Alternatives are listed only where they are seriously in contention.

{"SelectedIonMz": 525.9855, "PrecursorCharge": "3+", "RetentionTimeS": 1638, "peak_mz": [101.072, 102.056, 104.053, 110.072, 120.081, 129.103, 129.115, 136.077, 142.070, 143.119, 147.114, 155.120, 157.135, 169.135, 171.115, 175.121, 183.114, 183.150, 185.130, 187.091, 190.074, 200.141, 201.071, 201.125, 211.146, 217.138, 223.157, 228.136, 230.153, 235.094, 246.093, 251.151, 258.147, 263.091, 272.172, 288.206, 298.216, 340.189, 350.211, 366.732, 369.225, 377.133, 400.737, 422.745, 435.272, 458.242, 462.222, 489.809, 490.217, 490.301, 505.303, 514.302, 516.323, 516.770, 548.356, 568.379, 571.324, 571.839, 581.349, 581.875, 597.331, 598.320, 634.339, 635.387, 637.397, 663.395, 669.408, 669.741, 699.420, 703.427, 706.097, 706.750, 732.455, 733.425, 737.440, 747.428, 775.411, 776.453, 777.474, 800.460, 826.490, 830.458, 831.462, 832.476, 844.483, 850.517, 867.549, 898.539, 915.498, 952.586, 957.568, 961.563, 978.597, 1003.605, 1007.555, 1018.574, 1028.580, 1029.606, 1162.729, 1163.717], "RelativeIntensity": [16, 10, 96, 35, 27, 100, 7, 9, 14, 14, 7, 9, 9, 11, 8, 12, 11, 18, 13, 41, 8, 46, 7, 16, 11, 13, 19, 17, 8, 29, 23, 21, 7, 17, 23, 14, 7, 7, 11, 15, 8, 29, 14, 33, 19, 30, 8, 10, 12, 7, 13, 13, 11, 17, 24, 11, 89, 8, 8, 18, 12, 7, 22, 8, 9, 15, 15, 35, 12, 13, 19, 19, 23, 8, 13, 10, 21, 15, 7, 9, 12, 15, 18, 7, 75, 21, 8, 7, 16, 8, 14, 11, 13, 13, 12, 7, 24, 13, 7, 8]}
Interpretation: HLALILDTKGPEIR
Confidence: strong
PTMs: none; Formula: C71H122N20O20; Intensity explained: 24%; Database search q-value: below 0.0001; From protein: Pyruvate kinase (DEACI_2592, A0A8S0WZE6); Residues: 60-73; Observed mass: 1574.935 Da; Stretches of unproven order: H1-L2, A3-L4, P11-E12
Identified fragments: 175.121 -> y1, 288.206 -> y2, 514.302 -> y4, 571.324 -> y5, 699.420 -> y6, 350.211 -> y6 2+, 800.460 -> y7, 400.737 -> y7 2+, 915.498 -> y8, 458.242 -> y8 2+, 1028.580 -> y9, 663.395 -> y12 2+, 251.151 -> b2, 435.272 -> b4, 548.356 -> b5, 776.453 -> b7, 571.839 -> b11-NH3 2+, 223.157 -> a2, 298.216 -> int. LAL, 340.189 -> int. PEI, 102.056 -> imm(E), 110.072 -> imm(H), 129.115 -> imm(R)

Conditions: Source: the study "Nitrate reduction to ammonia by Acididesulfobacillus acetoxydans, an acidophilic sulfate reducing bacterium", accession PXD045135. Derived from Acididesulfobacillus acetoxydans. Sample details: strain: DSM 29876; material: cells; medium: anoxic basal medium with glycerol and yeast extract; time: mid-exponential phase; treatment: nitrate as electron acceptor (20 mM nitrate). The digest was prepared with trypsin. The mass spectrometer used was Orbitrap Exploris 480, with HCD as the fragmentation method.